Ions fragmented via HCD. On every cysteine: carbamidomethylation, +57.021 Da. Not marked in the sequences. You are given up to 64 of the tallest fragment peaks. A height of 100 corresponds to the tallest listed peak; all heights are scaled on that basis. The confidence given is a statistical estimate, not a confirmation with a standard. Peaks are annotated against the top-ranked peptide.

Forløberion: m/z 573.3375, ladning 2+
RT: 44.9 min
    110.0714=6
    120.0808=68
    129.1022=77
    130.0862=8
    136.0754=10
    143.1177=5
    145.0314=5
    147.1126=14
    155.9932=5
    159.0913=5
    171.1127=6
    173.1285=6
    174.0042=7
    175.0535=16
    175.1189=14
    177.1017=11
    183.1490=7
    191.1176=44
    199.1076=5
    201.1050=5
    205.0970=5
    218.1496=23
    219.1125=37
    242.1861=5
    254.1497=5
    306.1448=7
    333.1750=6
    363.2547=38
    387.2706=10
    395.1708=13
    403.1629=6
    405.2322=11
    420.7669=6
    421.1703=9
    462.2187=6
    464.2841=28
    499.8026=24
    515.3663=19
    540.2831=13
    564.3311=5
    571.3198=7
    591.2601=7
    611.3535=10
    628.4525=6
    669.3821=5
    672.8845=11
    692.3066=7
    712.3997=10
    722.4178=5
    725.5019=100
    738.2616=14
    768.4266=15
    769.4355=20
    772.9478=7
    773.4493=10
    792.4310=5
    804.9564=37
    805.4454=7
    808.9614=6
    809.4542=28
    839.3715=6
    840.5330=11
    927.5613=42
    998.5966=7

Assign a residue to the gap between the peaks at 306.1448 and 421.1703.
The residue mass of aspartate (D) is 115.0269, which matches the gap of 115.0255.

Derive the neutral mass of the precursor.
Subtract 1.00728 from the m/z and multiply the result by 2: 1144.660 Da.

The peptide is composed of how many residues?
Residues: 10.

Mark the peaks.
175.1189 = y1 +R, 387.2706 = y3 +IV, 515.3663 = y4 +K, 628.4525 = y5 +I, 725.5019 = y6 +P, 363.2547 = y6²⁺, 840.5330 = y7 +D, 420.7669 = y7²⁺, 927.5613 = y8 +S, 464.2841 = y8²⁺, 998.5966 = y9 +A, 499.8026 = y9²⁺, 219.1125 = b2 +FA, 306.1448 = b3 +S, 421.1703 = b4 +D, 201.1050 = b2-H2O, 403.1629 = b4-H2O, 191.1176 = a2, 564.3311 = p-H2O²⁺, 242.1861 = internal-IK, 120.0808 = Imm-F

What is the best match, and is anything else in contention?
FASDPIKIVR (99%)

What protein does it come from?
Ethanolamine-phosphate phospho-lyase (ETNPPL, Q8TBG4), residues 26 to 35.